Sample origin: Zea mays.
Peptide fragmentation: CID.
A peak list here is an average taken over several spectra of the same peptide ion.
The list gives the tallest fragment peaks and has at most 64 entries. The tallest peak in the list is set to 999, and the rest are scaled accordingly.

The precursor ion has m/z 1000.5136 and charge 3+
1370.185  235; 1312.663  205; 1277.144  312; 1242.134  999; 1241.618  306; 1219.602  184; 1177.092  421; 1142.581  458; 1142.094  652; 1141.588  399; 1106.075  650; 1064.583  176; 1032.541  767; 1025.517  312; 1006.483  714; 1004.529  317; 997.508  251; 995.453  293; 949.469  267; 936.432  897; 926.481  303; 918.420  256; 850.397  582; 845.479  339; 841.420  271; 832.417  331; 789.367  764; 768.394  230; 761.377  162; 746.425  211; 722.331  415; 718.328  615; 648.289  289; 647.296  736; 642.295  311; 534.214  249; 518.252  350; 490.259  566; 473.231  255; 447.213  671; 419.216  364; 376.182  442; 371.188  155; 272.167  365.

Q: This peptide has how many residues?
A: 29 residues.

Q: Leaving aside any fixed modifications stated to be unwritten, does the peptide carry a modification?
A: No modification to report.

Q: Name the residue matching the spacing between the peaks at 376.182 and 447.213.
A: Here the gap is 71.031, a match for alanine (A) with its residue mass of 71.037.

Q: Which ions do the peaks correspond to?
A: 272.17 -> y2+ +PR, 722.33 -> y6+, 850.40 -> y7+ +Q, 949.47 -> y8+ +V, 1006.48 -> y9+ +G, 1219.60 -> y12+ +AAA, 1032.54 -> y20++, 1106.08 -> y21++ +F, 1141.59 -> y22++ +A, 1177.09 -> y23++ +A, 1241.62 -> y24++ +E, 1277.14 -> y25++ +A, 1312.66 -> y26++ +A, 1370.19 -> y27++ +D, 376.18 -> b3+ +LFD, 447.21 -> b4+ +A, 518.25 -> b5+ +A, 647.30 -> b6+ +E, 718.33 -> b7+ +A, 789.37 -> b8+ +A, 936.43 -> b9+ +F, 841.42 -> b16++, 926.48 -> b18++ +VA, 997.51 -> b20++ +AA, 918.42 -> b9-H2O+, 490.26 -> a5+, 761.38 -> a8+, 648.29 -> b6+ iso1, 1142.09 -> y22++ iso1, 1142.58 -> y22++ iso2

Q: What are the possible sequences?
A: LFDAAEAAFGPELHVLVAAAGVQDATYPR (confidence 0.99)

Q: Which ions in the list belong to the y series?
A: y2, y6, y7, y8, y9, y12, y20, y21, y22, y23, y24, y25, y26 and y27.

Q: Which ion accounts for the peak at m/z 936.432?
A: That's b9+ at m/z 936.432, in other words the first 9 residues (LFDAAEAAF), charge 1+.